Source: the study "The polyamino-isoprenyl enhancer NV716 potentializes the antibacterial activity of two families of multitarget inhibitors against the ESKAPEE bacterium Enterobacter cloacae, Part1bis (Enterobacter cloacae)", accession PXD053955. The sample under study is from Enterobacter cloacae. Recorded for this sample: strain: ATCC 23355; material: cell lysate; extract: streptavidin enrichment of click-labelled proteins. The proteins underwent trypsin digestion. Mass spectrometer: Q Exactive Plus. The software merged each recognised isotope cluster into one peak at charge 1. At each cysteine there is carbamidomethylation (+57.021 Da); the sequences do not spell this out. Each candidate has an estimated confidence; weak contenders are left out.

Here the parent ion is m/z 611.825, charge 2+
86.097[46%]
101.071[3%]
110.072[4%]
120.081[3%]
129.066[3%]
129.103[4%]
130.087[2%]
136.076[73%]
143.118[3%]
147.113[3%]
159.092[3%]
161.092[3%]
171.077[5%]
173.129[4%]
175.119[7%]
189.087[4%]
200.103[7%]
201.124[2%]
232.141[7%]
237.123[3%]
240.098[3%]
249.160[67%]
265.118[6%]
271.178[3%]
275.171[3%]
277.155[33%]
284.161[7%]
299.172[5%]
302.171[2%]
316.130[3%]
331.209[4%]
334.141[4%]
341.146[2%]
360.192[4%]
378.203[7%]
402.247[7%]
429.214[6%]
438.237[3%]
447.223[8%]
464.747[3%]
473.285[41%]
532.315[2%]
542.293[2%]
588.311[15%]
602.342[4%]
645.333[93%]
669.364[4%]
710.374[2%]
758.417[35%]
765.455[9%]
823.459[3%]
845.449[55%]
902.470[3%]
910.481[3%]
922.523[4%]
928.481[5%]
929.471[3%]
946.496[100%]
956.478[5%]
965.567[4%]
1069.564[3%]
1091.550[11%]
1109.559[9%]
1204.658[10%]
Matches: {"LYTSLGDAAVGR": "99%"}
Mods: none; Matched intensity: 85%; Cleavages seen: 11 of 11; From protein: Ribose-phosphate pyrophosphokinase (prs, A0A0P8J226); Residues: 23-34; Species: Enterobacter cloacae; Order not shown by the fragments: none
Fragment assignments: 86.097 = imm. L/I, 136.076 = imm. Y, 161.092 = internal TS-CO, 171.077 = internal TS-H2O, 173.129 = internal SL-CO, 175.119 = y1, 189.087 = internal TS, 201.124 = internal SL, 232.141 = y2, 237.123 = internal YT-CO, 249.160 = a2, 265.118 = internal YT, 277.155 = b2, 284.161 = internal TSL-H2O, 299.172 = internal AAVG, 302.171 = internal TSL, 331.209 = y3, 360.192 = b3-H2O, 378.203 = b3, 402.247 = y4, 447.223 = b4-H2O, 464.747 = y10-H2O^2+, 473.285 = y5, 588.311 = y6, 645.333 = y7, 758.417 = y8, 845.449 = y9, 928.481 = y10-H2O, 929.471 = y10-NH3, 946.496 = y10, 1091.550 = y11-H2O, 1109.559 = y11